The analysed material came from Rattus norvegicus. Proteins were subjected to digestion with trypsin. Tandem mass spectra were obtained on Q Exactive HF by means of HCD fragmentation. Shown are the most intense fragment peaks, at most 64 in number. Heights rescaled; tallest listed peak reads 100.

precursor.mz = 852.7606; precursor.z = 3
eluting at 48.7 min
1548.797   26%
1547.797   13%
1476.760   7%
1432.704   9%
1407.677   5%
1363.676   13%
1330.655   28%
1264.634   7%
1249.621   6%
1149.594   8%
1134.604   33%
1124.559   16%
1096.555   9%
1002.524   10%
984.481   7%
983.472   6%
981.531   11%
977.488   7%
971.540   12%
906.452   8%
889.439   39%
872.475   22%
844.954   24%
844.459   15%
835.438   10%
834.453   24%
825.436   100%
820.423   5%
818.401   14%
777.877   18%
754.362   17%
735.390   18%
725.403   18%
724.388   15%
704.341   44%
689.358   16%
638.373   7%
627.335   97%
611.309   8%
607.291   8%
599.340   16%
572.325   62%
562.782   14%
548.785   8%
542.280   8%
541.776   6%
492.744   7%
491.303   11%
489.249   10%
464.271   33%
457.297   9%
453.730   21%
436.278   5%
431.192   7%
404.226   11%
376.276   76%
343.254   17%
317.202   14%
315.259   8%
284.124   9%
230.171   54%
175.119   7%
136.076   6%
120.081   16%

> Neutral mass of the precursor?
2555.260 Da, obtained as 3 × (m/z − 1.00728).

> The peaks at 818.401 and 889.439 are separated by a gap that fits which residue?
Difference 71.038, in line with alanine (A) (residue mass 71.037).

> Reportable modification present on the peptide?
Yes, a TMT 6/10/11-plex tag on the N-terminus.

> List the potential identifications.
[+229.1629]-REFEDAFPADFIAEGIDQTR (prob. 99%)

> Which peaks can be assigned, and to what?
120.081 immonium F | 175.119 y1 | 230.171 cleaved tag | 284.124 internal-PAD | 404.226 y3 | 431.192 internal-DAFP | 453.730 b5++ | 489.249 b6++ | 562.782 b7++ | 611.309 b8++ | 689.358 y6 | 704.341 b10++ | 777.877 b11++ | 818.401 y7 | 889.439 y8 | 906.452 b5 | 977.488 b6 | 1002.524 y9 | 1124.559 b7 | 1149.594 y10 | 1407.677 b10 | 1432.704 y13
Likely interfering peptide: [+229.1629]-LNDYVFSFDK[+229.1629], charge 2, m/z 853.47; its peaks: 376.276 y1 | 457.297 b2 | 491.303 y2 | 572.325 b3 | 638.373 y3 | 725.403 y4 | 735.390 b4 | 834.453 b5 | 872.475 y5 | 971.540 y6 | 981.531 b6 | 1134.604 y7 | 1330.655 b9 | 1363.676 y9